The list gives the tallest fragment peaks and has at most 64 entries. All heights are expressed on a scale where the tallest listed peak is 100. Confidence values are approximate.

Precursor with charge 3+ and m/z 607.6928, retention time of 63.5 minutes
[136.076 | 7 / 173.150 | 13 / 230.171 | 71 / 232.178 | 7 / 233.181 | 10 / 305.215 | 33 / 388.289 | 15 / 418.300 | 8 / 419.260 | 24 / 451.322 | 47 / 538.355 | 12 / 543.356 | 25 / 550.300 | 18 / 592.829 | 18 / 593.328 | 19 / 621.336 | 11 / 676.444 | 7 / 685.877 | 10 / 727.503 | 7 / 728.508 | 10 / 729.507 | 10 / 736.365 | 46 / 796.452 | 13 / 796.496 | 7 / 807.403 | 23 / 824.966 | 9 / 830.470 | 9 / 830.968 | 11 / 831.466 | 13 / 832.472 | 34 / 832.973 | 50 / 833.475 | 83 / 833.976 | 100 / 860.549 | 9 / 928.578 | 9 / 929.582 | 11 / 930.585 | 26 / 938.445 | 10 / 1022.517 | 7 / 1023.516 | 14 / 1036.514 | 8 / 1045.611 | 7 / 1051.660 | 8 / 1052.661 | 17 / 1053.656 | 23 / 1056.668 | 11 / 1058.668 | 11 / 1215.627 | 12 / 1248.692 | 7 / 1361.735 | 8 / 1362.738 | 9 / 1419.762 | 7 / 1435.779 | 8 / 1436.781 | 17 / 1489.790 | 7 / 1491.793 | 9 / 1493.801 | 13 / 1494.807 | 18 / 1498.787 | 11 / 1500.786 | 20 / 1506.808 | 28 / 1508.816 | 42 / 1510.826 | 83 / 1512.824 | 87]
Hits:
1) [+304.2071]-NMADAMK[+304.2071]K[+304.2071] - 99%
Mods: a TMTpro tag on the N-terminus, a TMTpro tag on K7 and a TMTpro tag on K8; Precursor error: +5.3 ppm; Backbone bonds with an ion: 7 of 7; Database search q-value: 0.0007; Source protein: ATP-citrate synthase (Acly, Q91V92); Order not fixed by the main ion series: none
Explained peaks:
- y1+, 451.322
- b4+, 736.365
- cleaved tag, 305.215
- y4++, 543.356
- b1+, 419.260
- b5+, 807.403
- b2+, 550.300
- b3+, 621.336
- b6+, 938.445
- b7++, 685.877

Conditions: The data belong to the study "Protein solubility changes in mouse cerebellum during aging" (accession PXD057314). The sample comes from Mus musculus. Recorded for this sample: run type: fraction series; material: cerebellum; fraction: 20. The digesting enzyme was trypsin. Precursors were fragmented using HCD; instrument: Orbitrap Exploris 480.